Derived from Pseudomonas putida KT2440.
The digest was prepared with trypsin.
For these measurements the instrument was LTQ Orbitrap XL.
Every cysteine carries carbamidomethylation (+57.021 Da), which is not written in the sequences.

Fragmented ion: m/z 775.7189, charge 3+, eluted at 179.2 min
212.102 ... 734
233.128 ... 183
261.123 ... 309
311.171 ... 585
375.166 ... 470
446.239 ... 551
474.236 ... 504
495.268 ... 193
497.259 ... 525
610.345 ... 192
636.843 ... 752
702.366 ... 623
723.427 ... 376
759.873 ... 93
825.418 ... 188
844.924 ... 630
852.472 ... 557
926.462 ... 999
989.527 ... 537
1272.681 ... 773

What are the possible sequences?
- YPNVYGIDMPSVHELIAHNR 99%

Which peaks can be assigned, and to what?
m/z 497.259: y4
m/z 610.345: y5
m/z 723.427: y6
m/z 852.472: y7
m/z 989.527: y8
m/z 495.268: y8^2+
m/z 1272.681: y11
m/z 636.843: y11^2+
m/z 702.366: y12^2+
m/z 759.873: y13^2+
m/z 844.924: y15^2+
m/z 926.462: y16^2+
m/z 261.123: b2
m/z 375.166: b3
m/z 474.236: b4
m/z 233.128: a2
m/z 446.239: a4
m/z 212.102: internal PN
m/z 311.171: internal PNV